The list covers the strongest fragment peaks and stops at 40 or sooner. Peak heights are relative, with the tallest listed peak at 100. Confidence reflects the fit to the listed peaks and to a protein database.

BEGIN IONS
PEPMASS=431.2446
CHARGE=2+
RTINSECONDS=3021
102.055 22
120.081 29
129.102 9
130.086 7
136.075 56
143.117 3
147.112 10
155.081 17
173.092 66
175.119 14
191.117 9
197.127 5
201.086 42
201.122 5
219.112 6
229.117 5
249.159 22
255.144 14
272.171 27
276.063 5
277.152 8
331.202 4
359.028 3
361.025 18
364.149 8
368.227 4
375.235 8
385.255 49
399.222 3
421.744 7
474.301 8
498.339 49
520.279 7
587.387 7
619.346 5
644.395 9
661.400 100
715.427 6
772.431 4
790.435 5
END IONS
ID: AEYILPR (80%) or AEYLIPR (20%)
These differ only by I and L, which have the same mass.
Neutral mass: 860.475 Da
Interpreted peaks, assuming the first: y1 = 175.119 | y2 = 272.171 | y3 = 385.255 | y4 = 498.339 | y5 = 661.400 | y5(2+) = 331.202 | b2 = 201.086 | b3 = 364.149 | y2-NH3 = 255.144 | y3-NH3 = 368.227 | y6-H2O = 772.431 | a2 = 173.092 | int(YI-CO) = 249.159 | int(YI) = 277.152 | imm E = 102.055 | imm Y = 136.075

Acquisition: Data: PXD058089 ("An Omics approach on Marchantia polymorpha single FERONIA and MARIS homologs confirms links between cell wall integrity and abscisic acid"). This sample is of Marchantia polymorpha origin. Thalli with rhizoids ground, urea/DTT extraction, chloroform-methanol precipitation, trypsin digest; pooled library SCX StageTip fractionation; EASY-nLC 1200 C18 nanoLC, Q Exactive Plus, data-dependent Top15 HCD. Sample details: run type: fraction series; material: thallus with rhizoids; pooled conditions: Tak-1, Tak-2, Mpfer-1, Mpmri-1; extract: strong cation exchange fractionation; fraction: SCX fraction 7. Cleavage enzyme: trypsin. Fragmentation: HCD; instrument: Q Exactive Plus.